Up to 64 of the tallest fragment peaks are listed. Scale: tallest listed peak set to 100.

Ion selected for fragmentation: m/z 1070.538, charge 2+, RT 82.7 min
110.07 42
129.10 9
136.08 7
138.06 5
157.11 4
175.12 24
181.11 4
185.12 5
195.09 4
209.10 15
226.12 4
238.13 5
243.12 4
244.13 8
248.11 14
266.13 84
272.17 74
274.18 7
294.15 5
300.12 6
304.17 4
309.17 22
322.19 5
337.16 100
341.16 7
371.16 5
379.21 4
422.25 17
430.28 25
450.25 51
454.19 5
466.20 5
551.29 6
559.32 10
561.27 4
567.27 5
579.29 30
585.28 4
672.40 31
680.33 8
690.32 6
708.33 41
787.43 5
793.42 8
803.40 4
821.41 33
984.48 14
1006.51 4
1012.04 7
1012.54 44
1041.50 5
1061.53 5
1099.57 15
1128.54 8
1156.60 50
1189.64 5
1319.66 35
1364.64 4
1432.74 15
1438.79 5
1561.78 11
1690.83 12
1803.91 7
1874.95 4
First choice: AGHAIEELYGSPQDIEGVVR
How sure: high
Share of listed intensity explained: 80%; Order not fixed by the main ion series: A1-G2, P12-Q13, G17-V19
Interpreted peaks:
110.07 42 imm. H
129.10 9 unassigned
136.08 7 unassigned
138.06 5 unassigned
157.11 4 unassigned
175.12 24 y1
181.11 4 unassigned
185.12 5 unassigned
195.09 4 int(GH)
209.10 15 int(HA)
226.12 4 int(PQ)
238.13 5 a3
243.12 4 unassigned
244.13 8 unassigned
248.11 14 b3-H2O
266.13 84 b3
272.17 74 unassigned
274.18 7 unassigned
294.15 5 unassigned
300.12 6 unassigned
304.17 4 unassigned
309.17 22 a4
322.19 5 int(HAI)
337.16 100 b4
341.16 7 unassigned
371.16 5 unassigned
379.21 4 int(GHAI)
422.25 17 a5
430.28 25 y4
450.25 51 b5
454.19 5 unassigned
466.20 5 unassigned
551.29 6 unassigned
559.32 10 y5
561.27 4 unassigned
567.27 5 unassigned
579.29 30 b6
585.28 4 unassigned
672.40 31 y6
680.33 8 a7
690.32 6 b7-H2O
708.33 41 b7
787.43 5 y7
793.42 8 a8
803.40 4 b8-H2O
821.41 33 b8
984.48 14 b9
1006.51 4 y18++
1012.04 7 unassigned
1012.54 44 y9
1041.50 5 b10
1061.53 5 precursor-H2O++
1099.57 15 y10
1128.54 8 b11
1156.60 50 y11
1189.64 5 unassigned
1319.66 35 y12
1364.64 4 unassigned
1432.74 15 y13
1438.79 5 unassigned
1561.78 11 y14
1690.83 12 y15
1803.91 7 y16
1874.95 4 y17

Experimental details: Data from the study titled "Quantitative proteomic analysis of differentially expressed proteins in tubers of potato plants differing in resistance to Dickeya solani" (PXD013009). Sample species: Solanum tuberosum. Sample conditions: material: tuber tissue. Proteolysis was carried out with trypsin. The instrument was Q Exactive.